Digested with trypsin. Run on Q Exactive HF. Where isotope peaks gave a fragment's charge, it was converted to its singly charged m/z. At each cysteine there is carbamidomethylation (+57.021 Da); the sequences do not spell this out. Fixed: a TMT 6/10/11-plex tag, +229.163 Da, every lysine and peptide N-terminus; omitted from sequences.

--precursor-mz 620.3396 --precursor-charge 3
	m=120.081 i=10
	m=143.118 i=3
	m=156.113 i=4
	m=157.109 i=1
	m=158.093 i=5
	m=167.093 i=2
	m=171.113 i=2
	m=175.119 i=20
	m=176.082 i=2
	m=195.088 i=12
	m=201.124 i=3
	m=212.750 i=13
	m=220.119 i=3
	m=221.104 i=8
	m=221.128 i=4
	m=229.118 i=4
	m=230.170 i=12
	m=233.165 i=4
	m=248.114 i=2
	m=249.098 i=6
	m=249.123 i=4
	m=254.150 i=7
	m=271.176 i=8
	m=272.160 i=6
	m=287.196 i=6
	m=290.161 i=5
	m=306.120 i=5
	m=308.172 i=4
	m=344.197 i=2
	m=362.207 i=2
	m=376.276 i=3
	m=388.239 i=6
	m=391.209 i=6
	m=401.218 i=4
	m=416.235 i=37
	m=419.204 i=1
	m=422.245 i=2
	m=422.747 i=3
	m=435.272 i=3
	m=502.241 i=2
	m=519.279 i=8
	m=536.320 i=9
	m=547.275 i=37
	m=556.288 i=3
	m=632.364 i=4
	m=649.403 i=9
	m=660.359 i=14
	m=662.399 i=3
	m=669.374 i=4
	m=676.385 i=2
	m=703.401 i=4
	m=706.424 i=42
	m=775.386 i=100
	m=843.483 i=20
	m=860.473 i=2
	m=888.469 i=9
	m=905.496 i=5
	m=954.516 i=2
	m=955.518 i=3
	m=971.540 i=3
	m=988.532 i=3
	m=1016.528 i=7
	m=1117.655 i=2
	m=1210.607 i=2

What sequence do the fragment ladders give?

Precursor at m/z 620.3396 and 3+, hence neutral mass 1857.997 Da.

Here is the y series, read from the C-terminus and starting from water plus a proton (19.018):
y1 175.119: +156.101 = R
y3 435.272: +260.153 = a gap that may be F + L/I (this step gives no order)
y4 536.320: +101.048 = T
y5 649.403: +113.083 = L/I
y6 706.424: +57.021 = G
y7 843.483: +137.059 = H
y8 971.540: +128.057 = Q
Delta (MH+ - last y): 887.46 = a gap (residues unknown)

From the N-terminus, the b series, with one proton (1.007) as its origin:
b ion 416.235: +415.228 = a gap that may be W, or A + D, or E + G, after taking off the terminal +229.16 (this step gives no order)
b ion 547.275: +131.040 = M
b ion 660.359: +113.084 = L/I
b ion 775.386: +115.027 = D
b ion 888.469: +113.083 = L/I
b ion 1016.528: +128.059 = Q
b ion 1210.607: +194.079 = a gap that may be G + H (this step gives no order)

So far the sequence reads [415.228]MLDLQHGLT[260.153]R, with masses in place of the unread parts. I and L are not distinguished.

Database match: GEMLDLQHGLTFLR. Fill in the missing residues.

415.228 Da is [TMT6plex]-GE, whose residues add up to 415.227.
260.153 Da is FL, whose residues add up to 260.152.
Its calculated mass is 1857.997 Da, and the precursor gives 1857.997.

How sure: very high, 99%
Labelled peaks:
175.119 y1
435.272 y3
536.320 y4
649.403 y5
706.424 y6
843.483 y7
422.245 y7^2+
971.540 y8
416.235 b2
547.275 b3
660.359 b4
775.386 b5
888.469 b6
1016.528 b7
1210.607 b9
157.109 y1-H2O
158.093 y1-NH3
271.176 y2-NH3
954.516 y8-NH3
388.239 a2
519.279 a3
632.364 a4
860.473 a6
988.532 a7
143.118 internal GL-CO
167.093 internal HG-CO
171.113 internal GL
195.088 internal HG
201.124 internal LD-CO
221.128 internal TF-CO
229.118 internal LD
249.123 internal TF
254.150 internal GLT-H2O
272.160 internal GLT
308.172 internal HGL
344.197 internal LTF-H2O
362.207 internal LTF
120.081 F immonium
230.170 whole tag